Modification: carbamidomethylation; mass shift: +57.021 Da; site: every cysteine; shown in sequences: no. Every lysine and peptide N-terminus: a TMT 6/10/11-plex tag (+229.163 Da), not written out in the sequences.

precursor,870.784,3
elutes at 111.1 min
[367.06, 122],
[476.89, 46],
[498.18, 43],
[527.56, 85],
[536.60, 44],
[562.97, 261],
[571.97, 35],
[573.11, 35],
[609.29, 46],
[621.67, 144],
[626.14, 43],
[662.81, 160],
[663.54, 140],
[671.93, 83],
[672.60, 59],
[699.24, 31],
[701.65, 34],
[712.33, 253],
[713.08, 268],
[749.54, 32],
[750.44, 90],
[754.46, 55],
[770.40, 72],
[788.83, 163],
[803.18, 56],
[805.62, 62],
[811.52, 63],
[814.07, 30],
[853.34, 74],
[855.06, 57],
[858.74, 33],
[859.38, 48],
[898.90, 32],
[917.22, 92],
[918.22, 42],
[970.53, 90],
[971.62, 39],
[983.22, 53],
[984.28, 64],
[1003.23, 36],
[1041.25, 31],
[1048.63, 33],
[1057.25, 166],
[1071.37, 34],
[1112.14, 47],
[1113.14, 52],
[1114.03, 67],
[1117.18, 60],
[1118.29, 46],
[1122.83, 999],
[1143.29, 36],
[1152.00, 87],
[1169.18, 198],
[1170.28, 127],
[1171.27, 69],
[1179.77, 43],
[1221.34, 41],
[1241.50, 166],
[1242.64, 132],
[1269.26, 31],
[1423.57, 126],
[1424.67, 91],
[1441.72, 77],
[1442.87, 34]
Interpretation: VLGLSATVTAVTVGENDQQMNPH
Estimated probability: 99%
Theoretical neutral mass: 2609.3322 Da
Intensity explained: 48%
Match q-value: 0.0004
Organism: Mus musculus
Measured neutral mass: 2609.330 Da
Specificity: one end was not made by the enzyme
Fragment assignments: y(3) = 367.06; y(4) = 498.18; b(11)++ = 621.67; y(5) = 626.14; b(12)-H2O++ = 662.81; b(12)++ = 671.93; b(5) = 699.24; b(13)-H2O++ = 712.33; b(14)++ = 750.44; b(6) = 770.40; b(7)-H2O = 853.34; b(8) = 970.53; b(8) isotope = 971.62; y(8) = 983.22; b(19)++ = 1057.25; b(20)++ = 1122.83; b(11) = 1241.50; b(11) isotope = 1242.64; b(13) = 1441.72; b(13) isotope = 1442.87

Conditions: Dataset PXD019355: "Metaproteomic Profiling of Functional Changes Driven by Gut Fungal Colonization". The sample material stems from Mus musculus. Proteolytic enzyme: trypsin. Acquisition: CID on Orbitrap Fusion Lumos. Fragment masses are of low resolution, good to about 0.5 m/z.